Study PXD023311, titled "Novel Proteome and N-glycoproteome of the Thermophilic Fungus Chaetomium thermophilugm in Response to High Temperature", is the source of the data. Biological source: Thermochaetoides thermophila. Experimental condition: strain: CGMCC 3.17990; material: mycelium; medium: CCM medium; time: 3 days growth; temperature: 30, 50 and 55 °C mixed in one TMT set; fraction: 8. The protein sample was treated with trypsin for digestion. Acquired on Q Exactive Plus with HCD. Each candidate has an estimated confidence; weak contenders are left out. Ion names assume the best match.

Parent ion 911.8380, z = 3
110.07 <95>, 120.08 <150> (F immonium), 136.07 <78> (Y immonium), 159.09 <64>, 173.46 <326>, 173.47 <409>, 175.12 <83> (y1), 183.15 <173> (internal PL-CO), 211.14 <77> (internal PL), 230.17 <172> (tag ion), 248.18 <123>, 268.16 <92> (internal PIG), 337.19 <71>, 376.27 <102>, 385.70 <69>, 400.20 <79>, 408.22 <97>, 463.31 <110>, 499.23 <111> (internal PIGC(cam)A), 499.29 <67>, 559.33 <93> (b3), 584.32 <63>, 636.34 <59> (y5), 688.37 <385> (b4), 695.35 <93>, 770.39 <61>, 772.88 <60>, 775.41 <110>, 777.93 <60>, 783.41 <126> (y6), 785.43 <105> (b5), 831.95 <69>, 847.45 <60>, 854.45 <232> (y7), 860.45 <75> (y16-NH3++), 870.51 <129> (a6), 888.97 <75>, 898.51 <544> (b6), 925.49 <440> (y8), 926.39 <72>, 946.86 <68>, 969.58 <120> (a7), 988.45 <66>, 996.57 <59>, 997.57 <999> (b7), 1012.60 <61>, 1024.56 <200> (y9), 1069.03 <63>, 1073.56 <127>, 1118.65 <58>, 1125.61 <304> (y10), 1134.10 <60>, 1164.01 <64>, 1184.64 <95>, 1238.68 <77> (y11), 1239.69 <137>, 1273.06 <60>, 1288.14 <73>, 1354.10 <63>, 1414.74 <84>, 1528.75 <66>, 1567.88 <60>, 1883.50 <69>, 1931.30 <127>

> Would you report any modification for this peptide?
Yes. Present: a TMT 6/10/11-plex tag on the N-terminus and carbamidomethylation on C11.

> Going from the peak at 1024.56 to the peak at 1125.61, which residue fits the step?
The residue mass of threonine (T) is 101.05, which matches the gap of 101.05.

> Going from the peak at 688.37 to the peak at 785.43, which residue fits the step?
It works out to 97.06, which fits proline (P) (residue mass 97.05).

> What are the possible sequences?
(tmt)-SLEEPLVPIGC(cam)ALTVAAFINAYR (90%)

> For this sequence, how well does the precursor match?
Compared with the calculated m/z (911.8331), the error amounts to +5.4 ppm.

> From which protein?
HIG1 domain-containing protein (CTHT_0048130, G0SAX4, Chaetomium thermophilum), residues 34 to 56.

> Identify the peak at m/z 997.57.
Ion: b7. m/z: 997.57. Corresponds to the first 7 residues (SLEEPLV), charge 1+.